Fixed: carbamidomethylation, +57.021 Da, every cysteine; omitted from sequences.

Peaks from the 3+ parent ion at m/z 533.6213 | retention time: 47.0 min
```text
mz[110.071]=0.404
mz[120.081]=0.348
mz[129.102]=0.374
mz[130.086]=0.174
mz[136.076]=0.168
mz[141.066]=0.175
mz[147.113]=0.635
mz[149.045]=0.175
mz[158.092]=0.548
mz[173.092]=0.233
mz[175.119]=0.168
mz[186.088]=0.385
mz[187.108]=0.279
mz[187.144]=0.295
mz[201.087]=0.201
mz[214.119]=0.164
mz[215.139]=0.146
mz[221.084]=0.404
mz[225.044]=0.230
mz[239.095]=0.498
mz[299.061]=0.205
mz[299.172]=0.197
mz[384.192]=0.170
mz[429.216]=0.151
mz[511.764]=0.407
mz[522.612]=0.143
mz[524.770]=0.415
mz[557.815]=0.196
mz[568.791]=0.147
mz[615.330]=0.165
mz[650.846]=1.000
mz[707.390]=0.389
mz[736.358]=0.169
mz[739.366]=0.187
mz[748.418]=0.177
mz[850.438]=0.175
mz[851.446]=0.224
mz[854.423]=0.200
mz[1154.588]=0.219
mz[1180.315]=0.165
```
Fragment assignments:
- 147.113: y1 +K
- 557.815: y10^2
- 615.330: y11^2 +D
- 650.846: y12^2 +A
- 707.390: y13^2 +I
- 186.088: b2 +NA
- 299.172: b3 +I
- 129.102: y1-H2O
- 130.086: y1-NH3
- 158.092: a2
Best candidate: NAIADAEQRGELALK
Estimated confidence: very likely
Not ruled out: n/a
Molecular formula: C67H115N21O24 | Precursor error: -0.2 ppm | Explained intensity: 37% | Bond coverage: 5 of 14 | Taxon: Homo sapiens | Measured neutral mass: 1597.842 Da | Cleavage: one end was not made by the enzyme | Stretches of unproven order: N1-A2, A6-L14

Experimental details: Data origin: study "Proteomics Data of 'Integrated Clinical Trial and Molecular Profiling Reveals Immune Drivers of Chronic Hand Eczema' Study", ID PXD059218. The sample was sourced from Homo sapiens. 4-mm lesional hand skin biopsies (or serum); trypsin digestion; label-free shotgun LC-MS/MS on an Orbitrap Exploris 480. Proteins were subjected to digestion with trypsin. The measurements used Orbitrap Exploris 480 as the mass spectrometer and HCD for fragmentation.